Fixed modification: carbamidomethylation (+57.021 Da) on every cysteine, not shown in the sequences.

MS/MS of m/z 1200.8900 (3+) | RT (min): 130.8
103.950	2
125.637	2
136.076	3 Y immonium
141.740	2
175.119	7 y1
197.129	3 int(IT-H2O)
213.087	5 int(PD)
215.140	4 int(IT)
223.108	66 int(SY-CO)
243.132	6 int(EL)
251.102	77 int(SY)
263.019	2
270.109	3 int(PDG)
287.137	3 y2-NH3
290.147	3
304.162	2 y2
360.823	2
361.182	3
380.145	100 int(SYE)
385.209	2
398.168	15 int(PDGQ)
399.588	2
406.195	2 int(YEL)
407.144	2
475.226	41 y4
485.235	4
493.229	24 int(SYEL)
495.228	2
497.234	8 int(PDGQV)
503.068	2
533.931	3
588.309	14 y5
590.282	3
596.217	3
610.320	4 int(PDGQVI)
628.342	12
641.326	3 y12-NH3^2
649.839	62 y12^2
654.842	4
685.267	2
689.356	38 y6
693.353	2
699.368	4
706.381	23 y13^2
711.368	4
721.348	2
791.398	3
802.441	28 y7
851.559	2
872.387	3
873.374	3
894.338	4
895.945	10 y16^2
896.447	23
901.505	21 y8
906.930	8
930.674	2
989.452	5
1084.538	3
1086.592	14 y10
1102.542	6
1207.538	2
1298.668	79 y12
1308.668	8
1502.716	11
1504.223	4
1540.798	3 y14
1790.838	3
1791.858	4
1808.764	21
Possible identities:
#1 [Acetyl]-DSEQEMAMAASSSSVEKSYELPDGQVITIGNER, 0.85
PTMs: acetylation on the N-terminus; Elemental formula: C148H238N40O60S2; Calculated monoisotopic mass: 3599.6243 Da; Intensity explained: 78%; Protein match: Putative beta-actin-like protein 3 (POTEKP, Q9BYX7); Position in protein: 222-254; Taxon: Homo sapiens

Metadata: The biological material was derived from Homo sapiens. Experimental condition: material: prostate tissue, formalin-fixed paraffin-embedded; method: Super-SILAC spike-in standard, SAX fractionation, Q Exactive; extract: whole cell protein extract, FASP digest. Fragmentation method: HCD.